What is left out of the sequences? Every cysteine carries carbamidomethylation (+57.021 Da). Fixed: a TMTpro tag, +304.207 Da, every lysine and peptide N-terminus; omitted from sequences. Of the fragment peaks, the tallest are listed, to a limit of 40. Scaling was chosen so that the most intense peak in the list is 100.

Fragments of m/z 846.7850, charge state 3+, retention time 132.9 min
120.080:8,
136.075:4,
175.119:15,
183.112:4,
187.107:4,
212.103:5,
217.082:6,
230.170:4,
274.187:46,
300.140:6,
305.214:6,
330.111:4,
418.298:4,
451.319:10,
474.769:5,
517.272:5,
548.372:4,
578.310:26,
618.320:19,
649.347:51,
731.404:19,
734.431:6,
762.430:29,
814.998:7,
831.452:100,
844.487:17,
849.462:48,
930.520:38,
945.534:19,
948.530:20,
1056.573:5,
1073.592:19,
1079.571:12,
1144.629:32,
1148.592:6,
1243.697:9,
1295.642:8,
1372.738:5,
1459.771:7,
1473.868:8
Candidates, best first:
1) TGDAISVMSEVAQTLLTQDVR	99%
PTMs: only the fixed ones
Monoisotopic mass: 2537.3332 Da
Error: +0.0 ppm
Cleavages seen: 17 of 20
Organism: Mus musculus
Neutral mass: 2537.333 Da
What each peak is: {"175.12": "y1+ +R", "274.19": "y2+ +V", "517.27": "y4+ +QD", "618.32": "y5+ +T", "731.40": "y6+ +L", "844.49": "y7+ +L", "945.53": "y8+ +T", "1073.59": "y9+ +Q", "1144.63": "y10+ +A", "1243.70": "y11+ +V", "1372.74": "y12+ +E", "1459.77": "y13+ +S", "578.31": "b3+ +TGD", "649.35": "b4+ +A", "762.43": "b5+ +I", "849.46": "b6+ +S", "948.53": "b7+ +V", "1079.57": "b8+ +M", "1295.64": "b10+ +SE", "1056.57": "y9-NH3+", "831.45": "b6-H2O+", "930.52": "b7-H2O+", "1148.59": "b9-H2O+", "734.43": "a5+", "187.11": "int. SV", "217.08": "int. SE", "305.21": "whole tag"}

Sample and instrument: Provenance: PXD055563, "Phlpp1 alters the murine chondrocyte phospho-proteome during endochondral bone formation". Taxon: Mus musculus. Sample details: material: chondrocytes; extract: total protein (unenriched); fraction: 03. Peptides were generated by digestion with trypsin. Run on Orbitrap Fusion Lumos.